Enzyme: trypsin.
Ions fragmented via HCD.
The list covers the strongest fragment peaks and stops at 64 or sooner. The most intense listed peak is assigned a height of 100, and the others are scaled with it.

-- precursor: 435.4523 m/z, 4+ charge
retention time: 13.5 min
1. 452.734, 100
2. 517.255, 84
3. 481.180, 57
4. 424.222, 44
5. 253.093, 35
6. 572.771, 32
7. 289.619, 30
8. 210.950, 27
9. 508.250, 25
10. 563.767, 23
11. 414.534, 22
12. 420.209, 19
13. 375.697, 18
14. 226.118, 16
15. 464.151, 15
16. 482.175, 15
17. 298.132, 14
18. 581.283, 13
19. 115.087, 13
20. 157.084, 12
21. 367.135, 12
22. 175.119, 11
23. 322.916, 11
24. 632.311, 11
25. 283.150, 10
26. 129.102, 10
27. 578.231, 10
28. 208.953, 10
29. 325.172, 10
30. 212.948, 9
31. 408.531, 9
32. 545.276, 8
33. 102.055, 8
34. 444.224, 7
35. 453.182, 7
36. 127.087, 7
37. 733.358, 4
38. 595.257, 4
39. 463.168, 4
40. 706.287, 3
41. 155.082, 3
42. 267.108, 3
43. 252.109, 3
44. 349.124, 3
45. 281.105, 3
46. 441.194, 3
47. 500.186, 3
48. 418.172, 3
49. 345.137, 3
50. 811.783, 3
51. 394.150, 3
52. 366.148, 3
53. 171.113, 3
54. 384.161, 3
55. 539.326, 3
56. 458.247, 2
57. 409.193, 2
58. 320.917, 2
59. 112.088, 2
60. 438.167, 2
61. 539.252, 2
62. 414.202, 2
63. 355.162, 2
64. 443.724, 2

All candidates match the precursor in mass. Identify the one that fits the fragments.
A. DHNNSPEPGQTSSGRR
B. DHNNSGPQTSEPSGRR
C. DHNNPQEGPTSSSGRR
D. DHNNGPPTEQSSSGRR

The answer is C, DHNNPQEGPTSSSGRR. Matching b and y ions: 5 for A, 5 for B, 16 for C and 6 for D.

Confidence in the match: secure
Annotation: y9^2+ (452.734), y10^2+ (517.255), b4 (481.180), y8^2+ (424.222), b2 (253.093), y11-NH3^2+ (572.771), b5^2+ (289.619), y10-H2O^2+ (508.250), y12^3+ (420.209), y7^2+ (375.697), internal-PQ (226.118), b4-NH3 (464.151), y11^2+ (581.283), b3 (367.135), y1 (175.119), y6-NH3 (632.311), y8^3+ (283.150), b5 (578.231), y6^2+ (325.172), y5-NH3 (545.276), imm. E (102.055), y9-NH3^2+ (444.224), a4 (453.182), internal-GP-CO (127.087), y7-NH3 (733.358), b4-H2O (463.168), b6 (706.287), internal-GP (155.082), internal-HN (252.109), b3-H2O (349.124), b5-NH3^2+ (281.105), b7^2+ (418.172), b6-NH3^2+ (345.137), y4-NH3 (458.247), imm. R-NH3 (112.088), b8-NH3^2+ (438.167), internal-PQE (355.162), y9-H2O^2+ (443.724)